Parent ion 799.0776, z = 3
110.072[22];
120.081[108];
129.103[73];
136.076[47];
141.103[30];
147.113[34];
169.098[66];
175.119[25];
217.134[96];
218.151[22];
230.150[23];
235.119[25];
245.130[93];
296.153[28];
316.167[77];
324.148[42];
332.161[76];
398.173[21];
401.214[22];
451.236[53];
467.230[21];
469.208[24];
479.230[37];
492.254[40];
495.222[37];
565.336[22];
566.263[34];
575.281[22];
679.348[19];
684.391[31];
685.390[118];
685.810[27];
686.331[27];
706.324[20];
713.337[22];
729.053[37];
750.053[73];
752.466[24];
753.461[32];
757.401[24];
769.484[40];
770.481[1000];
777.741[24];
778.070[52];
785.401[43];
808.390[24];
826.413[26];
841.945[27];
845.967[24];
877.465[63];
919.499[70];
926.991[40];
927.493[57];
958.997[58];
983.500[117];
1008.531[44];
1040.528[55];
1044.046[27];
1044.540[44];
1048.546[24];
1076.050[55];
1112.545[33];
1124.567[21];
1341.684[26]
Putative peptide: FPAYYAIEVTKEPEHM[Oxidation]AALAK
Probability correct: 99%
Elemental formula: C111H167N25O32S | Theoretical neutral mass: 2394.1930 Da | Explained intensity: 53% | Source protein: C-Jun-amino-terminal kinase-interacting protein 1 (MAPK8IP1, Q9UQF2) | Species: Homo sapiens
Labelled peaks: y9 (983.500) | imm F (120.081) | a2 (217.134) | b2 (245.130) | b3 (316.167) | internal PAY (332.161) | y20+++ (750.053) | y1-H2O (129.103) | y9-CH4SO (919.499) | y16++ (877.465) | y17++ (958.997) | y17-CH4SO++ 13C (927.493) | y19++ (1076.050) | y18++ (1040.528) | a4 (451.236) | prec-CH4SO+++ 13C (778.070) | imm Y (136.076) | y19-CH4SO++ 13C (1044.540) | y18-CH4SO++ (1008.531) | y14++ (785.401) | y9++ (492.254) | y17-CH4SO++ (926.991) | internal PAYY (495.222) | b4 (479.230) | y1 (147.113) | internal PAYYA (566.263) | y10 (1112.545) | y15++ (841.945) | y19-CH4SO++ (1044.046) | y12 (1341.684) | b7 (826.413) | internal AYYA (469.208) | y10-CH4SO (1048.546) | prec-CH4SO+++ (777.741) | y7 (757.401) | y2 (218.151) | imm H (110.072) | b6 (713.337) | y20++ (1124.567) | internal AYY (398.173) | internal PAYYAI (679.348)

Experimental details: Material from Homo sapiens was analysed. Ions fragmented via HCD.